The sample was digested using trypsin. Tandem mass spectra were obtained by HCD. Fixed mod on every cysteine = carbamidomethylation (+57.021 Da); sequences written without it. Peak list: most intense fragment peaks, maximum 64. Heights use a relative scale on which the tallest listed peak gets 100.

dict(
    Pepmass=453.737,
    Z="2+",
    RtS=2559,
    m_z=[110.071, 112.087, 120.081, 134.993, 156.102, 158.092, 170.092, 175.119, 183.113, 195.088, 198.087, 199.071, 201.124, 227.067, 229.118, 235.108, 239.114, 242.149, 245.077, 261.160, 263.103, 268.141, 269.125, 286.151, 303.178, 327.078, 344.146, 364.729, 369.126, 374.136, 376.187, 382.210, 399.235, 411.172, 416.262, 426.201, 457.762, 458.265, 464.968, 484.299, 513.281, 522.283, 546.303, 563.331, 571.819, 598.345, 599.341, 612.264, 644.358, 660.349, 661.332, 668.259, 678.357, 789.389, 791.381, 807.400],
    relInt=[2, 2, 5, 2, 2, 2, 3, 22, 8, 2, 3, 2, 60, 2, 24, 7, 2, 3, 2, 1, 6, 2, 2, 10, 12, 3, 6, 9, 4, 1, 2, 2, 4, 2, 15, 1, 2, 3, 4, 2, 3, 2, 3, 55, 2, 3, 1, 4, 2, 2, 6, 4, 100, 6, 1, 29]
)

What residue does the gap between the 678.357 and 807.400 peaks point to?
The spacing comes out at 129.043. That corresponds to glutamine (Q) with deamidation, residue mass 129.043.

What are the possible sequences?
VQ(+0.98)DFLQR, 99%

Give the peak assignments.
112.087 -> imm. R-NH3 | 120.081 -> imm. F | 158.092 -> y1-NH3 | 175.119 -> y1 | 201.124 -> a2 | 229.118 -> b2 | 235.108 -> int. DF-CO | 242.149 -> int. LQ | 245.077 -> int. Q(+0.98)D | 261.160 -> int. FL | 263.103 -> int. DF | 286.151 -> y2-NH3 | 303.178 -> y2 | 344.146 -> b3 | 376.187 -> int. DFL | 399.235 -> y3-NH3 | 416.262 -> y3 | 546.303 -> y4-NH3 | 563.331 -> y4 | 660.349 -> y5-H2O | 661.332 -> y5-NH3 | 678.357 -> y5 | 789.389 -> y6-H2O | 807.400 -> y6

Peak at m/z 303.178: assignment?
m/z 303.178 is assigned as y2, that is, the last 2 residues (QR), charge 1+.

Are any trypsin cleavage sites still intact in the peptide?
Missed cleavages: none.